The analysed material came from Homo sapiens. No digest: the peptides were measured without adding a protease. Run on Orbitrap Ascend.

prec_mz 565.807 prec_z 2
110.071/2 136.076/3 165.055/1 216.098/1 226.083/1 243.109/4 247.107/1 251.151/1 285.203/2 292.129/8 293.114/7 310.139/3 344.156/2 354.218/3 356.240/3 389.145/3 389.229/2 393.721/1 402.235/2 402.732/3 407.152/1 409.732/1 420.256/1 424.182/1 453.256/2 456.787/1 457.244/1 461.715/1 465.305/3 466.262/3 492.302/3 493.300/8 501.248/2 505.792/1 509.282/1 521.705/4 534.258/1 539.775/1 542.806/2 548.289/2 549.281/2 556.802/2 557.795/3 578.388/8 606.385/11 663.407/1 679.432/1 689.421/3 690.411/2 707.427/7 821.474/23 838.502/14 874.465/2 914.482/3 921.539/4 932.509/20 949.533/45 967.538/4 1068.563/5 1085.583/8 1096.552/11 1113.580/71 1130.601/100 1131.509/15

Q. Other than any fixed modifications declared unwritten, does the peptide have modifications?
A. Negative.

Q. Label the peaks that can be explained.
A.
immonium H: 110.071
immonium Y: 136.076
b_2: 285.203
y_2-H2O: 292.129
y_2-NH3: 293.114
y_2: 310.139
int(TNQ): 344.156
b_6 2+: 354.218
b_3: 356.240
b_7-H2O 2+: 402.235
y_3-NH3: 407.152
y_3: 424.182
a_4: 465.305
b_8-H2O 2+: 466.262
b_4: 493.300
prec-H2O 2+: 556.802
a_5: 578.388
b_5: 606.385
a_6: 679.432
b_6-H2O: 689.421
b_6: 707.427
b_7: 821.474
a_8: 921.539
b_8-NH3: 932.509
b_8: 949.533
prec: 1130.601

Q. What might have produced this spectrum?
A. RKAHLTNQY
Confidence: 0.99

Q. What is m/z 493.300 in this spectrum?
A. The ion observed at m/z 493.300 is b_4. It represents the first 4 residues (RKAH), charge 1+.

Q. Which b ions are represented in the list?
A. b2, b3, b4, b5, b6, b7 and b8.

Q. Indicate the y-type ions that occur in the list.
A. y2 and y3.

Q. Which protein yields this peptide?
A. Polyadenylate-binding protein 4 (PABPC4, Q13310), residues 374 to 382.